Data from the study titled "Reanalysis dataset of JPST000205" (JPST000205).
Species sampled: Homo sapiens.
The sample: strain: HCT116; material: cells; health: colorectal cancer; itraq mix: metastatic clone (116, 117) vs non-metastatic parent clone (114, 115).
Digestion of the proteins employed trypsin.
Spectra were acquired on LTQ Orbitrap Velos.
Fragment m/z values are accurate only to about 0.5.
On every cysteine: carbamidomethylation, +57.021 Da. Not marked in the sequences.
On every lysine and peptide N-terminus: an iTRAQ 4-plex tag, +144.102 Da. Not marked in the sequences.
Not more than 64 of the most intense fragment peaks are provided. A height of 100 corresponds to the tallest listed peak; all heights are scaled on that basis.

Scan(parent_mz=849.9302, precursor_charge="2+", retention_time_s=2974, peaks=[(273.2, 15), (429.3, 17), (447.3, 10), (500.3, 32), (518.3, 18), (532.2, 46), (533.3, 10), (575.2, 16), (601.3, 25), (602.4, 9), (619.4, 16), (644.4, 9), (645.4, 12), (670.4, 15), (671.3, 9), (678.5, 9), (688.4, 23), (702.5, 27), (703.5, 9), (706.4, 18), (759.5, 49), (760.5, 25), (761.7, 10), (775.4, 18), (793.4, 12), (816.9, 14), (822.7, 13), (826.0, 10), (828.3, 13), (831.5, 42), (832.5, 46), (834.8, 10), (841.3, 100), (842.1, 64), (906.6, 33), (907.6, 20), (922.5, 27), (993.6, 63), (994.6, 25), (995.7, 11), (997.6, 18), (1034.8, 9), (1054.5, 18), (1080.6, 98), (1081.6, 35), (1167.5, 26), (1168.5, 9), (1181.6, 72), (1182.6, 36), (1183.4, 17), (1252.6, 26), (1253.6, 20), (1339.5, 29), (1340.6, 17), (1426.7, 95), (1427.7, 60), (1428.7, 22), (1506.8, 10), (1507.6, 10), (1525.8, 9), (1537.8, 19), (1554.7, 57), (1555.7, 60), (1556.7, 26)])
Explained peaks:
ion	m/z
b1	273.2
b3-H2O	429.3
b3	447.3
b4-H2O	500.3
b4	518.3
y6	532.2
y6+i	533.3
b5-H2O	601.3
b5	619.4
y7	645.4
y15²⁺	670.4
a6	678.5
b6-H2O	688.4
y8	702.5
y8+i	703.5
b6	706.4
y9	759.5
y9+i	760.5
b7-H2O	775.4
b7	793.4
prec-H2O²⁺	841.3
y10	906.6
y10+i	907.6
b8-H2O	922.5
y11	993.6
y11+i	994.6
b9	997.6
b10	1054.5
y12	1080.6
y12+i	1081.6
b11	1167.5
b11+i	1168.5
y13	1181.6
y13+i	1182.6
y14	1252.6
y14+i	1253.6
y15	1339.5
y15+i	1340.6
y16	1426.7
y16+i	1427.7
b16-H2O	1506.8
Top candidate: QSSATSSFGGLGGGSVR, probability 99%
Bond coverage: 11 of 16 | Protein: Keratin, type I cytoskeletal 19 (KRT19, P08727) | Location: 8-24 | Observed mass: 1697.846 Da | Order taken from the database: G12-R17